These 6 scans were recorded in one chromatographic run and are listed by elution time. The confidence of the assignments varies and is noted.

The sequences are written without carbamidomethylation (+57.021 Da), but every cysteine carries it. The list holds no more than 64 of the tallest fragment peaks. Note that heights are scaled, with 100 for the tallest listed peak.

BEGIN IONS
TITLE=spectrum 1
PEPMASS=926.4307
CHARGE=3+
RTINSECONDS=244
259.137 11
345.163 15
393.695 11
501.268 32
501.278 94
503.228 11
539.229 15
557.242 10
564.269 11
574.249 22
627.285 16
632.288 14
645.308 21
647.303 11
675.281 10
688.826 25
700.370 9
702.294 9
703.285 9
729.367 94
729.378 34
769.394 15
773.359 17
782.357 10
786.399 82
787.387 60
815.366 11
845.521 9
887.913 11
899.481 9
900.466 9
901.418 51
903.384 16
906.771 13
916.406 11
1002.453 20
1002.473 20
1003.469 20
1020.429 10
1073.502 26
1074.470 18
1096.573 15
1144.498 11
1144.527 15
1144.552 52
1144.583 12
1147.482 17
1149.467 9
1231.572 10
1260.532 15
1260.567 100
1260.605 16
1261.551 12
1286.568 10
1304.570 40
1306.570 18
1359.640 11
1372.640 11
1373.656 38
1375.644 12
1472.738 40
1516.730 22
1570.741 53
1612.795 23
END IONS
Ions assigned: 501.278 = y4; 729.367 = y6; 786.399 = y7; 393.695 = y7 2+; 901.418 = y8; 1002.473 = y9; 1073.502 = y10; 1144.552 = y11; 1304.570 = y12; 1516.730 = y14; 345.163 = b3; 503.228 = b5; 645.308 = b7; 773.359 = b8; 1147.482 = b12; 1260.567 = b13; 1373.656 = b14; 1472.738 = b15; 259.137 = y2-NH3; 564.269 = y11-NH3 2+; 1286.568 = y12-H2O; 1612.795 = y15-NH3; 557.242 = b6-NH3; 627.285 = b7-H2O; 1003.469 = y9 isotope
Candidates:
1. NMVTGAAQMDGAILVCAATDGPMPQTR at M+1 - highly likely, 90%
Intensity explained: 57% | Source protein: Elongation factor Tu (tuf, A0A3M7TJ53) | Protein positions: 91-117

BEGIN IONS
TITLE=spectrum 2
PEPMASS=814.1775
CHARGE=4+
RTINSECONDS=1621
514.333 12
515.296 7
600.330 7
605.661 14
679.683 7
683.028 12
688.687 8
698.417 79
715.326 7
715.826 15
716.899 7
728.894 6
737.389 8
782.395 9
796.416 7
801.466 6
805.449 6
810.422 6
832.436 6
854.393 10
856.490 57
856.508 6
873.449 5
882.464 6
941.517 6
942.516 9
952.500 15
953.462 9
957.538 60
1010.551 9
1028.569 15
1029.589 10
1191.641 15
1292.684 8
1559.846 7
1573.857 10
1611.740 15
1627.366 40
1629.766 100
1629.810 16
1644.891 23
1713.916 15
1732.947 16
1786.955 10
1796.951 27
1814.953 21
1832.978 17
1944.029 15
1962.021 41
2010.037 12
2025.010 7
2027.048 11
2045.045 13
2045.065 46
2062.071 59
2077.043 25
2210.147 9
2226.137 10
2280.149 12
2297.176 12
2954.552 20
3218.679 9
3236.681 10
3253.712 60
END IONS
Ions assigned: 514.333 = y5; 698.417 = y7; 856.490 = y9; 957.538 = y10; 1028.569 = y11; 1191.641 = y12; 1292.684 = y13; 2077.043 = y21; 2954.552 = y29; 952.500 = b9; 1573.857 = b15; 1644.891 = b16; 1832.978 = b18; 1962.021 = b19; 2226.137 = b21; 2297.176 = b22; 1010.551 = y11-H2O; 1713.916 = b17-H2O; 1814.953 = b18-H2O; 1944.029 = b19-H2O; 2045.065 = b20-H2O; 2280.149 = b22-NH3; 3253.712 = precursor
Candidates:
1. VAEPVKQEAPKPVEAASTQ[Deamidated]TYATGTPSPAAKK - more likely than not, 70%
2. VAEPVKQEAPKPVEAASTQTYATGTPSPAAKK at M+1 - less likely, 20%
Deamidation and a 13C precursor both add about 1 Da.
Source protein: Dihydrolipoyllysine-residue succinyltransferase component of 2-oxoglutarate dehydrogenase complex (D1632_12020, A0A3M7L6J6) | Protein positions: 101-132

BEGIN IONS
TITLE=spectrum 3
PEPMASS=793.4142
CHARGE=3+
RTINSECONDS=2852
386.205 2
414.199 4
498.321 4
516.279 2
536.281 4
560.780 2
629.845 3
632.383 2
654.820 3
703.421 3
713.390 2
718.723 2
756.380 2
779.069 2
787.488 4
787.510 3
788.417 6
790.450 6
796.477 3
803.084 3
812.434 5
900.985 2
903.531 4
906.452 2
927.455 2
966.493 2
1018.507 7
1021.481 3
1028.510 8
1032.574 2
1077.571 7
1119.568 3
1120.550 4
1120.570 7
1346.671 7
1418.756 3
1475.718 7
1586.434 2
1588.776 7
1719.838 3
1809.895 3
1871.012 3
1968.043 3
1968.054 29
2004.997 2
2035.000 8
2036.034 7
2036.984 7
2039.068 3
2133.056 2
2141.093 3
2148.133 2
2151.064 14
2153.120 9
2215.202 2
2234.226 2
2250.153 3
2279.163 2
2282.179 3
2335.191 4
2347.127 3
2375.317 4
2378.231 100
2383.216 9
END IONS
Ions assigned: 632.383 = y5; 703.421 = y6; 790.450 = y7; 903.531 = y8; 1032.574 = y9; 629.845 = y11 2+; 2151.064 = y18; 2279.163 = y19; 1120.570 = b9; 560.780 = b9 2+; 1346.671 = b11; 1475.718 = b12; 1588.776 = b13; 2133.056 = y18-H2O; 2378.231 = precursor
Candidates:
1. VKIDDREYTPQ[Deamidated]EISAMILQK - highly likely, 85%
Intensity explained: 44% | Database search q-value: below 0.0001 | Source protein: Chaperone protein DnaK (dnaK, A0A3M7LBM4) | Protein positions: 101-120

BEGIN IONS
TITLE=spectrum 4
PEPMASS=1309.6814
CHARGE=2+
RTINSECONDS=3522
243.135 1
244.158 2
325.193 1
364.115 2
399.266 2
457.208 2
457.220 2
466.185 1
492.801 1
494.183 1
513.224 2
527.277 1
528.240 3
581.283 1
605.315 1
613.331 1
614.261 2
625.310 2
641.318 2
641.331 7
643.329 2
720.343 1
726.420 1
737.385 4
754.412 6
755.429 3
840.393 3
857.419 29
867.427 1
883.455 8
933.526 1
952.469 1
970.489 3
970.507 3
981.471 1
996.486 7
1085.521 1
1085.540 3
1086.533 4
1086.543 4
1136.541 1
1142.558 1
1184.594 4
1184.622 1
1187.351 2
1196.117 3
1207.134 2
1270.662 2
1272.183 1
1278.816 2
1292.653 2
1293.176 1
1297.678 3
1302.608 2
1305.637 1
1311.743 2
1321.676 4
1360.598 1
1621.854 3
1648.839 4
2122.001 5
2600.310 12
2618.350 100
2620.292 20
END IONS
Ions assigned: 857.419 = y7; 970.507 = y8; 1085.521 = y9; 1184.594 = y10; 1297.678 = y11; 1621.854 = y14; 1196.117 = y21 2+; 457.208 = b4; 528.240 = b5; 641.331 = b6; 754.412 = b7; 883.455 = b8; 1321.676 = b12; 1648.839 = b15; 840.393 = y7-NH3; 737.385 = b7-NH3; 613.331 = a6; 2618.350 = precursor; 614.261 = int(PCNEL)
Candidates:
1. NLNDALIQ[Deamidated]NPNLLVDIPCNELPK - highly likely, 95%
Intensity explained: 62% | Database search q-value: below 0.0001 | Source protein: Uncharacterized protein (D1632_12735, A0A3M7L8Y0) | Protein positions: 361-383

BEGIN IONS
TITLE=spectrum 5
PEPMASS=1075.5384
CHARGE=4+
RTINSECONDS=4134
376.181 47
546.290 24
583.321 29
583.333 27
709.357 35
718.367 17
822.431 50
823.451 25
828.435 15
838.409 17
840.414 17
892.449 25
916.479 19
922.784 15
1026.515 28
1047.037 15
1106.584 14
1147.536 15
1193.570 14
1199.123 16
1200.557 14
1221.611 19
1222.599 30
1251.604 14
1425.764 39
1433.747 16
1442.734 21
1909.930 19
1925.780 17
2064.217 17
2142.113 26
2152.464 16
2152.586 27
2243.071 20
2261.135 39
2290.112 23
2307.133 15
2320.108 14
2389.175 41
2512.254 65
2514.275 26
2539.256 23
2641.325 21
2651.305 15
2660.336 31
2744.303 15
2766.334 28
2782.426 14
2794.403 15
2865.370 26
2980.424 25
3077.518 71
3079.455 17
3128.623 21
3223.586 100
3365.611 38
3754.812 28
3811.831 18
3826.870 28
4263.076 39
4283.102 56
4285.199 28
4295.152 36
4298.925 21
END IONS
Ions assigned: 376.181 = y4; 546.290 = y6; 709.357 = y7; 822.431 = y8; 1106.584 = y11; 1221.611 = y12; 1909.930 = y18; 2389.175 = b22; 3077.518 = b28; 3223.586 = y30-NH3
Candidates:
1. VFNVSDNANPSLISEAIFNKVEFNDVNVDNGILYAVGGDK at M+1 - less likely, 15%
2. VFNVSDNAN[Deamidated]PSLISEAIFNKVEFNDVNVDNGILYAVGGDK - less likely, 10%
3. VFNVSDNANPSLISEAIFN[Deamidated]KVEFNDVNVDNGILYAVGGDK - less likely, 10%
4. VFN[Deamidated]VSDNANPSLISEAIFNKVEFNDVNVDNGILYAVGGDK - less likely, 10%

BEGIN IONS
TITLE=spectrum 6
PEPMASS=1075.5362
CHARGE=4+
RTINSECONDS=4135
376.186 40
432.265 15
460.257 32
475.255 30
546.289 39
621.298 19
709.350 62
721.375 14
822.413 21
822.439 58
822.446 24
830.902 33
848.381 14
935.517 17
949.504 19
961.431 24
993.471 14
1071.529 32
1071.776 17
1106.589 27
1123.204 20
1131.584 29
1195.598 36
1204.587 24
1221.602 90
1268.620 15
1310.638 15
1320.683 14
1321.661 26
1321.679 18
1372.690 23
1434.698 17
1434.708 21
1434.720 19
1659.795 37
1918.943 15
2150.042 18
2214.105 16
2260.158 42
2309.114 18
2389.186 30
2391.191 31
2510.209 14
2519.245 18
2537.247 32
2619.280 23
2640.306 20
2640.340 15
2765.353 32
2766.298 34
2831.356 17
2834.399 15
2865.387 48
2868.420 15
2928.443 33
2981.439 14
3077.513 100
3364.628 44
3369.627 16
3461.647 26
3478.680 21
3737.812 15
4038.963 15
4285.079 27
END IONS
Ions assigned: 376.186 = y4; 475.255 = y5; 546.289 = y6; 709.350 = y7; 822.439 = y8; 935.517 = y9; 1106.589 = y11; 1221.602 = y12; 1320.683 = y13; 1434.720 = y14; 2640.340 = y24; 460.257 = b4; 848.381 = b8; 1372.690 = b13; 1659.795 = b16; 1195.598 = b22 2+; 2537.247 = b23; 2766.298 = b25; 2865.387 = b26; 3364.628 = b31; 1204.587 = y12-NH3; 2510.209 = y23-NH3; 2519.245 = b23-H2O; 432.265 = a4; 1321.679 = y13 isotope
Candidates:
1. VFNVSDN[Deamidated]ANPSLISEAIFNKVEFNDVNVDNGILYAVGGDK - more likely than not, 65%

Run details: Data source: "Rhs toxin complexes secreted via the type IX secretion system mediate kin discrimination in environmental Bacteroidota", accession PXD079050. The material is from Chryseobacterium nematophagum. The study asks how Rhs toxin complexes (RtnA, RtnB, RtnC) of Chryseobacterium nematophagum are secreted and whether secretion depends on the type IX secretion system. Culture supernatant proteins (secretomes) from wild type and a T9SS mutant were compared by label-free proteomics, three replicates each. Recorded for this sample: material: culture supernatant (secreted proteins); genotype: wild type; time: overnight culture; extract: TCA precipitation. Protein cleavage by trypsin. These spectra were measured on timsTOF HT.